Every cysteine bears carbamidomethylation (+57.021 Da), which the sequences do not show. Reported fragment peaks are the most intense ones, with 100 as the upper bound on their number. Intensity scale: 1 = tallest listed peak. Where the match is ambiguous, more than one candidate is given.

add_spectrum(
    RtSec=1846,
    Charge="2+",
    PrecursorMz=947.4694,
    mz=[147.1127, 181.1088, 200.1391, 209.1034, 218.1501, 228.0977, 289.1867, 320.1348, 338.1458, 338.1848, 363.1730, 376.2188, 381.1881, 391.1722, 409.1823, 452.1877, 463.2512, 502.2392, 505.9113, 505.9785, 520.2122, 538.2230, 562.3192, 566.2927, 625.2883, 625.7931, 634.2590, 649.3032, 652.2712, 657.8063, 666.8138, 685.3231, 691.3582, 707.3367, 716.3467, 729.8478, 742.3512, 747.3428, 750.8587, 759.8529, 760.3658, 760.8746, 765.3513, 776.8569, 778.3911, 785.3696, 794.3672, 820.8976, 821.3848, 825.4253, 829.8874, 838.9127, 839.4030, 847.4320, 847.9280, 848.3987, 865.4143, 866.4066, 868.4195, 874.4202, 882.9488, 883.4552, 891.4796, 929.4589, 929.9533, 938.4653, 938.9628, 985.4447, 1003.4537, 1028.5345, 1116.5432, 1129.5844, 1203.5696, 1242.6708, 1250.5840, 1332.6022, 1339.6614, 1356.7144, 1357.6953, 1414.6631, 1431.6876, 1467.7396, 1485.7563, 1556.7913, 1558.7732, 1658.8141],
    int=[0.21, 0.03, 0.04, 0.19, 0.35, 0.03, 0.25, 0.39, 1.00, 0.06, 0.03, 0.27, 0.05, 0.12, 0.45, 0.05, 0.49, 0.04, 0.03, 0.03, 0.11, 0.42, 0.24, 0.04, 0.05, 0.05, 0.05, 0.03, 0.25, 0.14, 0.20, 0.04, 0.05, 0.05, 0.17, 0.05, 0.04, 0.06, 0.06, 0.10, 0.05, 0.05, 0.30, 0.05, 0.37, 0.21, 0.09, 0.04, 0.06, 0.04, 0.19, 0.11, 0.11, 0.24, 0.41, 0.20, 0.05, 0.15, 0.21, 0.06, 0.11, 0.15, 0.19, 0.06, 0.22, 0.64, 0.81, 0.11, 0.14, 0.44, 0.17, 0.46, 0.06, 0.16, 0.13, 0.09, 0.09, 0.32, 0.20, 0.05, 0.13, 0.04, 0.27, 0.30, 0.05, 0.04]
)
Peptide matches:
1. EAHAENLTHLSEVSSAAK (0.99)
PTMs: none; Elemental formula: C79H128N24O30; Precursor mass error: +0.8 ppm; Bond coverage: 17 of 17; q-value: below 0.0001; Source protein: Glutamate--cysteine ligase (MXAN_5806, Q1D080); Position in protein: 113-130; Taxon: Myxococcus xanthus; Neutral mass: 1892.924 Da; Residues the ladder does not order: none
Fragment annotation: 338.15 is b3, 938.96 is prec-NH3++, 938.47 is prec-H2O++, 463.25 is y5, 1129.58 is y11, 409.18 is b4, 1028.53 is y10, 538.22 is b5, 847.93 is y16++ M+1, 320.13 is b3-H2O, 778.39 is y8, 218.15 is y2, 1356.71 is y13, 1556.79 is y15, 765.35 is b7, 1485.76 is y14, 376.22 is y4, 289.19 is y3, 652.27 is b6, 847.43 is y16++, 562.32 is y6, 147.11 is y1, 848.40 is b8-H2O, 666.81 is b12++, 209.10 is internal AH, 891.48 is y9, 829.89 is b16-H2O++, 1116.54 is b10, 716.35 is b13++, 1242.67 is y12, 866.41 is b8, 883.46 is y17++ M+1, 1003.45 is b9, 657.81 is b12-H2O++, 1431.69 is b13, 391.17 is b4-H2O, 985.44 is b9-H2O, 882.95 is y17++, 520.21 is b5-H2O, 794.37 is b15-H2O++, 1203.57 is b11, 750.86 is b14-H2O++, 747.34 is b7-H2O, 874.42 is b17++, 338.18 is internal HLS, 707.34 is b13-H2O++, 634.26 is b6-H2O, 452.19 is internal HAEN, 691.36 is y7, 381.19 is a4, 865.41 is b17-H2O++, 1414.66 is b13-NH3, 1467.74 is y14-H2O, 200.14 is y2-H2O, 502.24 is b9++, 181.11 is internal AH-CO

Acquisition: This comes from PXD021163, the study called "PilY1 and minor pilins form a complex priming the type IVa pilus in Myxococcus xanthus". Derived from Myxococcus xanthus DK 1622. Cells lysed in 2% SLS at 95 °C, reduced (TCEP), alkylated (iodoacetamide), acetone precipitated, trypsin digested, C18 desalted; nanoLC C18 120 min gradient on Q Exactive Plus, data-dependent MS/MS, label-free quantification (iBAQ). Sample conditions: strain: DK1622 derivative. The digesting enzyme was trypsin.